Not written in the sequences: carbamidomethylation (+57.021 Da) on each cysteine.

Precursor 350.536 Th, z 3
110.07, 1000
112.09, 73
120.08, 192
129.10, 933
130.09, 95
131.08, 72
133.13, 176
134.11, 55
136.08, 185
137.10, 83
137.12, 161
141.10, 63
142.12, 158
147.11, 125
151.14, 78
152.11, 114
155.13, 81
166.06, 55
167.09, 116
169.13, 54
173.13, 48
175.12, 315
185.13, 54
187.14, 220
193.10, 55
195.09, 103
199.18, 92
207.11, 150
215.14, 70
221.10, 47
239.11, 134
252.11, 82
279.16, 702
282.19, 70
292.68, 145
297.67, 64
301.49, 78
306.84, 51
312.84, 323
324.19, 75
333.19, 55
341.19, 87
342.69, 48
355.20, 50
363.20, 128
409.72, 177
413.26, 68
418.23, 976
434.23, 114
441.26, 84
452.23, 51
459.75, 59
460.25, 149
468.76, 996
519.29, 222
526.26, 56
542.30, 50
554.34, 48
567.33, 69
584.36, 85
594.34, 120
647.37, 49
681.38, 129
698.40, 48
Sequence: LTHNGPVRR - near certain, 99%
Matched intensity: 56% | Backbone bonds with an ion: 5 of 8 | Protein match: Protein phosphatase 1D (PPM1D, O15297) | Location: 251-259 | Protein's organism: Homo sapiens | Neutral mass: 1048.586 Da | Residues whose order the peaks leave open: G5-R8
Fragment annotation: 110.07: imm. H, 112.09: imm. R-NH3, 175.12: y1, 187.14: a2, 215.14: b2, 221.10: int TH-H2O, 239.11: int TH, 252.11: int HN, 279.16: y7^3, 292.68: y5^2, 312.84: y8^3, 341.19: y6-NH3^2, 409.72: y7-NH3^2, 413.26: y3-NH3, 418.23: y7^2, 459.75: y8-H2O^2, 460.25: y8-NH3^2, 468.76: y8^2, 567.33: y5-NH3, 584.36: y5, 681.38: y6-NH3, 698.40: y6

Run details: This one is from Homo sapiens. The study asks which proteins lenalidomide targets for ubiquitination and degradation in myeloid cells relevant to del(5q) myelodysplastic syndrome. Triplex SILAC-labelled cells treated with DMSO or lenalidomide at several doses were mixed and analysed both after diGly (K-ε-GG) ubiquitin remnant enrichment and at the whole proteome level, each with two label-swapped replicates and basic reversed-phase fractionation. Sample details: extract: whole proteome; method: triplex SILAC (light/medium/heavy), basic reversed-phase fractionation, Q Exactive; silac mix: light lenalidomide 1 uM, medium lenalidomide 10 uM, heavy DMSO; fraction: 18. Proteolytic enzyme: trypsin. The peptide ions were fragmented by HCD.